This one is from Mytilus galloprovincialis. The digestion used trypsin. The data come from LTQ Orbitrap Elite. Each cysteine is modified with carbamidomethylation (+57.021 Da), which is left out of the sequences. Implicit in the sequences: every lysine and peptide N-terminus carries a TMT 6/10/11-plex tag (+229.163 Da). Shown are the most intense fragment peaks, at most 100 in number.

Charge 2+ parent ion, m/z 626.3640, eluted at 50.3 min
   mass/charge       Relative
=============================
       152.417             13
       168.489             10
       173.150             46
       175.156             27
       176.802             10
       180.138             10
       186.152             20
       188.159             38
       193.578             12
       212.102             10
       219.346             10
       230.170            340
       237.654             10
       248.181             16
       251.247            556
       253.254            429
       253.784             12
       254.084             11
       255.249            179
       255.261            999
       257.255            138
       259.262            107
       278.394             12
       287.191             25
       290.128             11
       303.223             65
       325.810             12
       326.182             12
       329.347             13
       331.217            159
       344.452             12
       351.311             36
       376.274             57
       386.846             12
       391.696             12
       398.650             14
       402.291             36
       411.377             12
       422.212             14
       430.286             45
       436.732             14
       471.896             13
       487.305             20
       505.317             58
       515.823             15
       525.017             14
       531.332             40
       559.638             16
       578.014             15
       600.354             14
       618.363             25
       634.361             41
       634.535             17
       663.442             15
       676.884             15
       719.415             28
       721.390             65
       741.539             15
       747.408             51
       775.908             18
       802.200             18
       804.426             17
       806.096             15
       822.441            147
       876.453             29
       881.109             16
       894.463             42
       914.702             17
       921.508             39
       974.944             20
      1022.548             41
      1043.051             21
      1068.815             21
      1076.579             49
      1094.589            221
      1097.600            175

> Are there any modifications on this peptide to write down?
None to report.

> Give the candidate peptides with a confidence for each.
TVTSEEK
Chance of being right: 99%

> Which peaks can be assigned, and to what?
mz,ion
230.170,whole tag
303.223,a1+
331.217,b1+
376.274,y1+
402.291,a2+
430.286,b2+
487.305,y2-H2O+
505.317,y2+
531.332,b3+
600.354,b4-H2O+
618.363,b4+
634.361,y3+
719.415,a5+
721.390,y4+
747.408,b5+
804.426,y5-H2O+
822.441,y5+
876.453,b6+
921.508,y6+

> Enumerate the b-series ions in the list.
b1, b2, b3, b4, b5 and b6.